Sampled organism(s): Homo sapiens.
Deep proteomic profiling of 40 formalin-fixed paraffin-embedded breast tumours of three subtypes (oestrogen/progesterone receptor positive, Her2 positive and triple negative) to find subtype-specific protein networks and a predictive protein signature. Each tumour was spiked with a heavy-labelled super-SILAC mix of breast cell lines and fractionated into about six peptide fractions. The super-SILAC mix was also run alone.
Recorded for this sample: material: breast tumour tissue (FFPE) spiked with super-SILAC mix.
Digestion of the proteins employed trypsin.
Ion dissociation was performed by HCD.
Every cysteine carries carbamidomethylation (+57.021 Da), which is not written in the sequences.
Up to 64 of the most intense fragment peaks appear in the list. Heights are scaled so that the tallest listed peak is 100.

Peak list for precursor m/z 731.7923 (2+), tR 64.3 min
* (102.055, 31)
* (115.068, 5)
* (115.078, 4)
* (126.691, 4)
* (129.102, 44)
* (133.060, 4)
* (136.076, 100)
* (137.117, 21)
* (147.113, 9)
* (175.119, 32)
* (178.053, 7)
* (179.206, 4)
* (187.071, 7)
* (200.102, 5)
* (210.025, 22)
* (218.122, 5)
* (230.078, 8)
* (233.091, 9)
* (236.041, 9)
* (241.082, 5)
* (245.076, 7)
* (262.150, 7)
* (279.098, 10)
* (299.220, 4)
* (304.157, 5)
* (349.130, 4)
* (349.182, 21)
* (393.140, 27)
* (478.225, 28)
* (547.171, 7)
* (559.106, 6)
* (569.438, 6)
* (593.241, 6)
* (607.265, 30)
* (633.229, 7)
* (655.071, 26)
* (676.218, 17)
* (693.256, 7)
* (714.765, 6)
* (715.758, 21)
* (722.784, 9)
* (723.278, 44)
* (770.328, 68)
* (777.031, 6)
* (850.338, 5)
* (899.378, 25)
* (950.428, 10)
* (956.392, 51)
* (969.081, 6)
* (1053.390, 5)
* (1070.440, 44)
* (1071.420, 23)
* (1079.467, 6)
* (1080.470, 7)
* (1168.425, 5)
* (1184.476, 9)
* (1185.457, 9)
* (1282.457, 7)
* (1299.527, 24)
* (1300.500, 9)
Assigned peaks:
175.119,y1
262.150,y2
349.182,y3
478.225,y4
607.265,y5
770.328,y6
899.378,y7
956.392,y8
1070.440,y9
1184.476,y10
1299.527,y11
279.098,b2
393.140,b3
693.256,b6
547.171,b5-NH3
676.218,b6-NH3
722.784,p-H2O++
723.278,p-NH3++
187.071,GE internal
230.078,N[Deamidated]N internal
102.055,imm E
136.076,imm Y
First choice: YN[Deamidated]NNGEYEESSR
P(correct): 90%
Lower-ranked matches: YNN[Deamidated]NGEYEESSR (prob. 5%)
Same sequence; the site is what is uncertain.
Modifications: deamidation on N2; Chemical formula: C59H83N17O27; Calculated monoisotopic mass: 1461.5644 Da; Cleavages seen: 11 of 11; Stretches of unproven order: none